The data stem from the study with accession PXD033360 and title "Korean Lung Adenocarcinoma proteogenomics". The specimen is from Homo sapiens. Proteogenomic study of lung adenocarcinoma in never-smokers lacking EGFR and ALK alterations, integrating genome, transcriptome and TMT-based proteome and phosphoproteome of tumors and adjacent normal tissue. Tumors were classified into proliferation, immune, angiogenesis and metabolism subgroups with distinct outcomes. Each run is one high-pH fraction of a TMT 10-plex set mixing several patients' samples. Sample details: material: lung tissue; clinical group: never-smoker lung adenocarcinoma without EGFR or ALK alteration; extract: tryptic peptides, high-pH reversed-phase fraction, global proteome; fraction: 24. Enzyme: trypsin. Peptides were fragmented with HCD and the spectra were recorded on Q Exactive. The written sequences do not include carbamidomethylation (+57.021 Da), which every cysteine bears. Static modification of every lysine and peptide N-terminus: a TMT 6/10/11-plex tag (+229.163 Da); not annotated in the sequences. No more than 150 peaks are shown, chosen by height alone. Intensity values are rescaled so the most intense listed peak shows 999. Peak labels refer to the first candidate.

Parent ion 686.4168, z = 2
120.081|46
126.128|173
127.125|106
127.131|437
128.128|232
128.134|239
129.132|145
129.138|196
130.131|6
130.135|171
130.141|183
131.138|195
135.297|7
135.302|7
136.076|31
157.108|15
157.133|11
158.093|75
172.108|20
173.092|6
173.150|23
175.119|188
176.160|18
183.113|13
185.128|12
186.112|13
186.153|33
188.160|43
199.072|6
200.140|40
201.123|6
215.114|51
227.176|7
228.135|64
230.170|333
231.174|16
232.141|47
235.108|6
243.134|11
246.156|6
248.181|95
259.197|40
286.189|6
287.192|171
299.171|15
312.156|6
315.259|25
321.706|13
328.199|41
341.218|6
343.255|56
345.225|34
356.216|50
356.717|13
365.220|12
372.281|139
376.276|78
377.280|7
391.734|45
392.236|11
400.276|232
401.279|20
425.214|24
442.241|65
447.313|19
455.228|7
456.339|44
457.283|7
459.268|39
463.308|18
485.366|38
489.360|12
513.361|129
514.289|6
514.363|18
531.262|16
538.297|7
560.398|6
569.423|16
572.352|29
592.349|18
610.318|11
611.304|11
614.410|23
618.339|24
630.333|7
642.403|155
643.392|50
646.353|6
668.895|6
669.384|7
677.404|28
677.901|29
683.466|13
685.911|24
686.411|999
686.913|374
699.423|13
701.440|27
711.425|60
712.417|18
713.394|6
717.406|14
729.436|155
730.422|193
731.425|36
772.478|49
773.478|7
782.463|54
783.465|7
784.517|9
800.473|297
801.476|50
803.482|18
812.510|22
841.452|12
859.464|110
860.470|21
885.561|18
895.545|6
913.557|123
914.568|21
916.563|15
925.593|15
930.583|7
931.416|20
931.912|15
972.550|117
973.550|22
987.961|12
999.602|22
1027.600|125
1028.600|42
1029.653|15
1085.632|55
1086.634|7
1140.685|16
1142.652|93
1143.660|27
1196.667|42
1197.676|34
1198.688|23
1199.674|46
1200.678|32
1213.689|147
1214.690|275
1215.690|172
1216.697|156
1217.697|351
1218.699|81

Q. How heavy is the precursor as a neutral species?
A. From (m/z − 1.00728) × 2 we get 1370.819 Da.

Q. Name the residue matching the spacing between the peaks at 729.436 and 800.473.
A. Delta = 71.037; match: alanine (A) (residue mass 71.037).

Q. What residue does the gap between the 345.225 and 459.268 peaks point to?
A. Between the peaks lies a gap of 114.043, matching asparagine (N), for which the residue mass is 114.043.

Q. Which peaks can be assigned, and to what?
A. 175.119 is y1, 232.141 is y2, 345.225 is y3, 459.268 is y4, 572.352 is y5, 643.392 is y6, 730.422 is y7, 859.464 is y8, 972.550 is y9, 1085.632 is y10, 287.192 is b1, 400.276 is b2, 513.361 is b3, 642.403 is b4, 729.436 is b5, 800.473 is b6, 913.557 is b7, 1027.600 is b8, 1140.685 is b9, 157.108 is y1-H2O, 158.093 is y1-NH3, 215.114 is y2-NH3, 328.199 is y3-NH3, 442.241 is y4-NH3, 712.417 is y7-H2O, 713.394 is y7-NH3, 841.452 is y8-H2O, 711.425 is b5-H2O, 782.463 is b6-H2O, 895.545 is b7-H2O, 259.197 is a1, 372.281 is a2, 485.366 is a3, 614.410 is a4, 701.440 is a5, 772.478 is a6, 885.561 is a7, 999.602 is a8, 677.404 is parent-H2O^2, 677.901 is parent-NH3^2, 686.411 is parent^2, 157.133 is internal AL-CO, 185.128 is internal AL, 200.140 is internal LN-CO, 227.176 is internal LI, 228.135 is internal LN, 243.134 is internal IE, 299.171 is internal ALN, 341.218 is internal LNL, 356.216 is internal LIE, 230.170 is intact tag, 126.128 is reporter, 127.125 is reporter, 127.131 is reporter, 128.128 is reporter, 128.134 is reporter, 129.132 is reporter, 129.138 is reporter, 130.131 is reporter, 130.135 is reporter, 130.141 is reporter, 131.138 is reporter, 231.174 is intact tag M+1, 401.279 is b2 M+1, 514.363 is b3 M+1, 686.913 is parent^2 M+1, 731.425 is y7 M+1, 773.478 is a6 M+1, 783.465 is b6-H2O M+1, 801.476 is b6 M+1, 860.470 is y8 M+1, 914.568 is b7 M+1, 973.550 is y9 M+1, 1028.600 is b8 M+1, 1086.634 is y10 M+1

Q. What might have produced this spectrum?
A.
1) GLIESALNLGR - 90%

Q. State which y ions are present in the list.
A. y1, y2, y3, y4, y5, y6, y7, y8, y9 and y10.

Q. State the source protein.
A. Protein RUFY3 (RUFY3, Q7L099), residues 82 to 92.